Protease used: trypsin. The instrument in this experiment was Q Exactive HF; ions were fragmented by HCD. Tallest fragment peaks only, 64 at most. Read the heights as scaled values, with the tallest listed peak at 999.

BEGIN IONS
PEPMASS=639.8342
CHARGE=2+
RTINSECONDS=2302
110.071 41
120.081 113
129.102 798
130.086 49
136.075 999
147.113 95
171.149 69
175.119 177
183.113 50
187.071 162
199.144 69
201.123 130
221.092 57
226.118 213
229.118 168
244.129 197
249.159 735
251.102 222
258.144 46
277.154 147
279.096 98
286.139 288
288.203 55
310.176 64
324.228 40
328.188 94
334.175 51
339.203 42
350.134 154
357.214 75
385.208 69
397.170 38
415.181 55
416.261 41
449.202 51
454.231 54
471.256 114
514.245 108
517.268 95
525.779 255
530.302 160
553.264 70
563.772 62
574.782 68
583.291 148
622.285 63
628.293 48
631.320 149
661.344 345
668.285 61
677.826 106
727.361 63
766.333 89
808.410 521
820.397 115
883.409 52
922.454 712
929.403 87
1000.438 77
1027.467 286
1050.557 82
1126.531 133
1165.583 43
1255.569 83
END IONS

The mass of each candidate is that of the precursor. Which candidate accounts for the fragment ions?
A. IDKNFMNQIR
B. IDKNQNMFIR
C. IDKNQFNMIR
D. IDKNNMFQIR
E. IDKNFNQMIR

A, peptide IDKNFMNQIR. Counting the matched b and y ions gives 14 for A, 11 for B, 11 for C, 12 for D and 12 for E.

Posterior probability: 0.99
Fragment ions:
120.081 F immonium
175.119 y1+
201.123 a2+
229.118 b2+
288.203 y2+
339.203 b3-H2O+
357.214 b3+
416.261 y3+
454.231 b4-NH3+
471.256 b4+
517.268 y8-NH3++
525.779 y8++
530.302 y4+
574.782 y9-NH3++
583.291 y9++
631.320 precursor-NH3++
661.344 y5+
808.410 y6+
922.454 y7+
1050.557 y8+
1165.583 y9+
Probably co-isolated: LYGEVVEVGSSKDENYK, charge 3, m/z 639.31; its peaks: y1+ 147.113, b2+ 277.154, y2+ 310.176, b3+ 334.175, y4+ 553.264, y5+ 668.285, y7+ 883.409, y9+ 1027.467, y10+ 1126.531